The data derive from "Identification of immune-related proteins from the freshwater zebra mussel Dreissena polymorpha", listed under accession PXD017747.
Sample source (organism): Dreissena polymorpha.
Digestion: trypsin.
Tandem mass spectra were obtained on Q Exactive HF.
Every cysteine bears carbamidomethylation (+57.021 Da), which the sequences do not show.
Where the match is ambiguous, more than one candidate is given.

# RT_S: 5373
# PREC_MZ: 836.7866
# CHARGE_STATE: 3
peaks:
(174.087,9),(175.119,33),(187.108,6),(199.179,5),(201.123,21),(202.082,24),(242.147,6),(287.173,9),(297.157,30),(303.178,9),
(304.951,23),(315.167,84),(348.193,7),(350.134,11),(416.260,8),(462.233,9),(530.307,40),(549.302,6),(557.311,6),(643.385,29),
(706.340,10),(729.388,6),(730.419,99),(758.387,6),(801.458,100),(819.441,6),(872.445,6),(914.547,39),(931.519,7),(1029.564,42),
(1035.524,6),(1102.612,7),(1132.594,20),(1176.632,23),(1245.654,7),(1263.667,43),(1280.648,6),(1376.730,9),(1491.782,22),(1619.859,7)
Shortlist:
  NSLFVNTIKDISFDLASLNIQR	99%
Modifications: none; Elemental formula: C112H182N30O35; Error: -0.2 ppm; From protein: Peroxidase (DPMN_172076, A0A9D4E0B5); Protein positions: 212-233; Stretches of unproven order: N1-S2, V5-I8
Interpreted peaks:
| m/z | ion |
|---|---|
| 174.087 | a2 |
| 175.119 | y1 |
| 201.123 | SL internal |
| 202.082 | b2 |
| 287.173 | a3 |
| 297.157 | b3-H2O |
| 303.178 | y2 |
| 315.167 | b3 |
| 348.193 | SLF internal |
| 350.134 | SFD internal |
| 416.260 | y3 |
| 462.233 | b4 |
| 530.307 | y4 |
| 643.385 | y5 |
| 730.419 | y6 |
| 758.387 | b7-H2O |
| 801.458 | y7 |
| 872.445 | b8-NH3 |
| 914.547 | y8 |
| 1029.564 | y9 |
| 1132.594 | b10 |
| 1176.632 | y10 |
| 1245.654 | y11-H2O |
| 1263.667 | y11 |
| 1376.730 | y12 |
| 1491.782 | y13 |
| 1619.859 | y14 |